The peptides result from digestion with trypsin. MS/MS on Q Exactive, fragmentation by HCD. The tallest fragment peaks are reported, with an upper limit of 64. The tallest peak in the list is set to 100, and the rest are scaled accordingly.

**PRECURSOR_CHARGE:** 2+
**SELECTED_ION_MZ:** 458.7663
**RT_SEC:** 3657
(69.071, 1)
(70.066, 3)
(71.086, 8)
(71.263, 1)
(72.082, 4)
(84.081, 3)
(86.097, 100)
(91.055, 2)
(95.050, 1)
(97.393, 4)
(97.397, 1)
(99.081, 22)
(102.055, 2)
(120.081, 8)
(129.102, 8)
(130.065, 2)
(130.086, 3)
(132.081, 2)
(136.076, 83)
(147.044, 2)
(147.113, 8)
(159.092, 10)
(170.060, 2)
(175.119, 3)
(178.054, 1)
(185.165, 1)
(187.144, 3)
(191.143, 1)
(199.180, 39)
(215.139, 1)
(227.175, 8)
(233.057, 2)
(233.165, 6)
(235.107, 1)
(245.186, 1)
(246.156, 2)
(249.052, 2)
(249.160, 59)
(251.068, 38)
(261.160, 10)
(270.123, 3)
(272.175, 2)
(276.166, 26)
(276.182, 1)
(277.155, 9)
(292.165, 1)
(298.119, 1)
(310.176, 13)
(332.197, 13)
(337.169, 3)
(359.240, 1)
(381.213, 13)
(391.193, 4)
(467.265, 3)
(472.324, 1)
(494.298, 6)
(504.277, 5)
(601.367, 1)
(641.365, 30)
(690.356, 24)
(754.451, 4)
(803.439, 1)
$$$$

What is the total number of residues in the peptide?
Residue count: 7.

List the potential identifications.
IIWLDTR
Estimated confidence: very strong

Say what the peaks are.
86.097 [imm(L/I)], 159.092 [imm(W)], 175.119 [y1], 199.180 [a2], 227.175 [b2], 276.166 [y2], 337.169 [y5-NH3++], 391.193 [y3], 504.277 [y4], 641.365 [b5], 690.356 [y5], 803.439 [y6]

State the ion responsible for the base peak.
At m/z 86.097 the ion is imm(L/I), which denotes the immonium ion of leucine or isoleucine.

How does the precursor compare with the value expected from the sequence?
Compared with the calculated m/z (458.7662), the error amounts to +0.3 ppm.

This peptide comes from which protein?
glycerol kinase (PLOB_00013614, A0ABN8NG47), residues 154 to 160.

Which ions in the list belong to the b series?
b2 and b5.